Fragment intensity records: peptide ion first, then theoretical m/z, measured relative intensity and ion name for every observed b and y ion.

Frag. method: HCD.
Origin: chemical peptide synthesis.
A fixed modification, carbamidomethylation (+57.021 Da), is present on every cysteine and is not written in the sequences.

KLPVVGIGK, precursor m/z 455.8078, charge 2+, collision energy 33
147.113;4 y1
204.134;14 y2
242.186;12 b2
317.218;6 y3
335.218;29 y7++
374.240;24 y4
438.307;11 b4
473.308;35 y5
572.377;10 y6
669.429;100 y7
782.513;10 y8

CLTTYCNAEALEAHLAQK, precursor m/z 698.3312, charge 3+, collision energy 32
147.113;31 y1
274.122;90 b2
275.171;3 y2
346.208;41 y3
375.170;52 b3
455.261;3 y8++
459.293;45 y4
490.780;21 y9++
555.301;3 y10++
590.820;7 y11++
596.352;55 y5
639.281;7 b5
647.841;7 y12++
667.389;62 y6
727.856;59 y13++
796.431;83 y7
799.311;3 b6
809.388;52 y14++
859.912;24 y15++
909.515;72 y8
910.436;48 y16++
980.552;100 y9
1109.595;69 y10
1180.632;41 y11
1294.675;31 y12
1454.706;17 y13

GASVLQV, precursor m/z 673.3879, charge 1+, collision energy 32
118.086;2 y1
129.066;7 b2
216.098;53 b3
246.145;61 y2
315.166;100 b4
359.229;44 y3
428.250;51 b5
545.329;2 y5
556.309;12 b6